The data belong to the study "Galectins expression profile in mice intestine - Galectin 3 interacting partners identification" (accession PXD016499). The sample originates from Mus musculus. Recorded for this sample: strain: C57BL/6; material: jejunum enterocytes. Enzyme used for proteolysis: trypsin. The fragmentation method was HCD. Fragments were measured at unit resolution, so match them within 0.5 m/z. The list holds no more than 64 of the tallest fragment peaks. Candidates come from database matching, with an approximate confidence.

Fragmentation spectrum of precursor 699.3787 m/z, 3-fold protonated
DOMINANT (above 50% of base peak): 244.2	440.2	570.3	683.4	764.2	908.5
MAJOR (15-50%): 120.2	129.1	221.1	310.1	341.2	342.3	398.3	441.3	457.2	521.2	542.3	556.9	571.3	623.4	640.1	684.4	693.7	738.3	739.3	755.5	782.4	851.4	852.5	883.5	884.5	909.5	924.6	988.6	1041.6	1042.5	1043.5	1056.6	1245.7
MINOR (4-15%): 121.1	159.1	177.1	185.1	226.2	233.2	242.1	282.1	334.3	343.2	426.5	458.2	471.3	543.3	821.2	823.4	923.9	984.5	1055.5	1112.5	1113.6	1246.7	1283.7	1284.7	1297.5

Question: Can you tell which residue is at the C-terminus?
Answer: Lysine, K.

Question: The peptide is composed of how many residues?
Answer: 20 residues.

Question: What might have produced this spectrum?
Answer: DGHFIPALGFGTTVPDKVPK, 99%

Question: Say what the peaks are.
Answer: 244.2 = y2; 343.2 = y3; 471.3 = y4; 683.4 = y6; 342.3 = y6²⁺; 782.4 = y7; 883.5 = y8; 984.5 = y9; 1041.6 = y10; 521.2 = y10²⁺; 1245.7 = y12; 623.4 = y12²⁺; 764.2 = y15²⁺; 310.1 = b3; 457.2 = b4; 570.3 = b5; 334.3 = b6²⁺; 738.3 = b7; 851.4 = b8; 426.5 = b8²⁺; 908.5 = b9; 1055.5 = b10; 1112.5 = b11; 556.9 = b11²⁺; 129.1 = y1-H2O; 226.2 = y2-H2O; 282.1 = a3; 693.7 = precursor-H2O³⁺; 458.2 = b4 isotope; 571.3 = b5 isotope; 684.4 = y6 isotope; 739.3 = b7 isotope; 852.5 = b8 isotope; 884.5 = y8 isotope; 909.5 = b9 isotope; 1042.5 = y10 isotope; 1113.6 = b11 isotope; 1246.7 = y12 isotope

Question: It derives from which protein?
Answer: 3-alpha-hydroxysteroid dehydrogenase type 1 (Akr1c14, Q91WT7), residues 12 to 31.

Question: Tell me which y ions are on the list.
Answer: y2, y3, y4, y6, y7, y8, y9, y10, y12 and y15.

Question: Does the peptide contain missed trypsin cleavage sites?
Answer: The peptide has 1, after K17.

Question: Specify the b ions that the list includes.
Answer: b3, b4, b5, b6, b7, b8, b9, b10 and b11.